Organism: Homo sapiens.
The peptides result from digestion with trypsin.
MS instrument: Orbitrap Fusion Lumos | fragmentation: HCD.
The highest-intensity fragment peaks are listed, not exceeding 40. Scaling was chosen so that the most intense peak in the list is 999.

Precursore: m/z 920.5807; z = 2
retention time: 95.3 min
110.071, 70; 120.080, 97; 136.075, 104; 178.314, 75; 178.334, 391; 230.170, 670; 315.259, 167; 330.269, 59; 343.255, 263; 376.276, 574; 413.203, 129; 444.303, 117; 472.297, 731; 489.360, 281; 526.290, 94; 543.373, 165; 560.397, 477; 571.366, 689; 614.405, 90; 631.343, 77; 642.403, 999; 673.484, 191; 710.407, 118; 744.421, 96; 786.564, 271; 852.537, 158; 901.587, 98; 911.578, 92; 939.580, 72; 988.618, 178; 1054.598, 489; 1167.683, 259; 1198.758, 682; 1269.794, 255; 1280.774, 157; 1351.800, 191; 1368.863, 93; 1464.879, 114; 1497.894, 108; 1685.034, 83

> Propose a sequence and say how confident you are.
* [+229.1629]-LEVAPISDIIAIK[+229.1629] (99%)

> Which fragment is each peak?
642.403 -> b4 | 472.297 -> b2 | 571.366 -> b3 | 1198.758 -> y9 | 230.170 -> intact tag | 376.276 -> y1 | 1054.598 -> b8 | 560.397 -> y3 | 489.360 -> y2 | 786.564 -> y5 | 343.255 -> b1 | 1167.683 -> b9 | 1269.794 -> y10 | 1351.800 -> b11 | 673.484 -> y4 | 988.618 -> y7 | 315.259 -> a1 | 543.373 -> a3 | 852.537 -> b6 | 1280.774 -> b10 | 413.203 -> int. PISD | 444.303 -> a2 | 1464.879 -> b12 | 1497.894 -> y12 | 901.587 -> y6 | 526.290 -> int. PISDI | 1368.863 -> y11 | 911.578 -> precursor-H2O++ | 614.405 -> a4 | 939.580 -> b7

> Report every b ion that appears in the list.
b1, b2, b3, b4, b6, b7, b8, b9, b10, b11 and b12.

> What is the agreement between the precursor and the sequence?
The computed m/z is 920.5816; the error is therefore -1.0 ppm.

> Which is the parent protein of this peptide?
Electron transfer flavoprotein subunit alpha, mitochondrial (ETFA, P13804), residues 127 to 139.

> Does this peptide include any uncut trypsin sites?
Missed sites: 0.